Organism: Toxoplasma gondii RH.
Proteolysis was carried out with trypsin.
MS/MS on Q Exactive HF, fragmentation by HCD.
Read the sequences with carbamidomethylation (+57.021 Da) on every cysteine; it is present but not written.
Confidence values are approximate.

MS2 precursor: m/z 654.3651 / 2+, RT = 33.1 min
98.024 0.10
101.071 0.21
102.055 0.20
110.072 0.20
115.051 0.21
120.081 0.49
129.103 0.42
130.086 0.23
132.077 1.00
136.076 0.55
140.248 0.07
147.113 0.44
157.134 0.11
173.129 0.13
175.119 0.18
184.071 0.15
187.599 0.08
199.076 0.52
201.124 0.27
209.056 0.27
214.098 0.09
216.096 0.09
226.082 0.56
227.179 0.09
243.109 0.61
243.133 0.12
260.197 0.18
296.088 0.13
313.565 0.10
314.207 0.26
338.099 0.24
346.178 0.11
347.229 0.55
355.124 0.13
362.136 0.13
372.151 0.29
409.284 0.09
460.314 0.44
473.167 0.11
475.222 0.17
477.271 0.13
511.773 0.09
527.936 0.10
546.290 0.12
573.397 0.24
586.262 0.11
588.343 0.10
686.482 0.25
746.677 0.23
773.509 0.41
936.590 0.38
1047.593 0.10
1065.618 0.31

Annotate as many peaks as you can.
243.109 is b2 | 226.082 is b2-NH3 | 347.229 is y3 | 136.076 is imm Y | 460.314 is y4 | 147.113 is y1 | 129.103 is y1-H2O | 773.509 is y7 | 1065.618 is y9 | 372.151 is b3 | 201.124 is SL internal | 314.207 is SLL internal | 686.482 is y6 | 573.397 is y5 | 130.086 is y1-NH3 | 101.071 is imm Q | 102.055 is imm E | 260.197 is y2 | 173.129 is SL-CO internal | 477.271 is YSLL internal | 355.124 is b3-NH3

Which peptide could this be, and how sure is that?
NQEYSLLLSIK - confident, 99%

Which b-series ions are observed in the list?
b2 and b3.

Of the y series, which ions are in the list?
y1, y2, y3, y4, y5, y6, y7 and y9.

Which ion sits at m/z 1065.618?
The ion at m/z 1065.618 is y9, corresponding to the last 9 residues (EYSLLLSIK), charge 1+.

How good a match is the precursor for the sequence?
Referenced to the computed m/z of 654.3639, the error is +1.8 ppm.